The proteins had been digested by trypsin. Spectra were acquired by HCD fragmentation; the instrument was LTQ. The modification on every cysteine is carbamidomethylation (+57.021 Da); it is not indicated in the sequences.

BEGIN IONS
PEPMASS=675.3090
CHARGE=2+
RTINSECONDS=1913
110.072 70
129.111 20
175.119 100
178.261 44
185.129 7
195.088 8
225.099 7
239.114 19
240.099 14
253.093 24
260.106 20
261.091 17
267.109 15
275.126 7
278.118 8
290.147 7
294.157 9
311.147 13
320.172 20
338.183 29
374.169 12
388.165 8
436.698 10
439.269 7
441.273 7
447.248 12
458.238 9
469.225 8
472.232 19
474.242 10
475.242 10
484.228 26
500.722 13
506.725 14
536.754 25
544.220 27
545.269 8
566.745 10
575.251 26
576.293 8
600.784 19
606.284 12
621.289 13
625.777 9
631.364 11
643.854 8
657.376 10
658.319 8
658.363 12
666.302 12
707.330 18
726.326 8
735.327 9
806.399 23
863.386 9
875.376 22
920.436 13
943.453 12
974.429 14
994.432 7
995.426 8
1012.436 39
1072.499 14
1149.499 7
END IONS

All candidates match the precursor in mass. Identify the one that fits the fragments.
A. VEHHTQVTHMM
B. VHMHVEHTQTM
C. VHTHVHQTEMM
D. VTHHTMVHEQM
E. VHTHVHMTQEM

D.

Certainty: high
Assignments:
110.072,Imm-H
1012.436,y8
338.183,b3
544.220,y4
575.251,y9²⁺
536.754,b9²⁺
806.399,b7
875.376,y7
320.172,b3-H2O
260.106,y2-H2O
239.114,internal TH
472.232,b8²⁺
600.784,b10²⁺
707.330,b6
261.091,y2-NH3
267.109,internal HE
1072.499,b9
506.725,y8²⁺
666.302,precursor-H2O²⁺
943.453,b8
447.248,a4
475.242,b4
625.777,y10²⁺
469.225,internal HTMV
278.118,y2
576.293,b5
1149.499,y9
994.432,y8-H2O
275.126,internal HH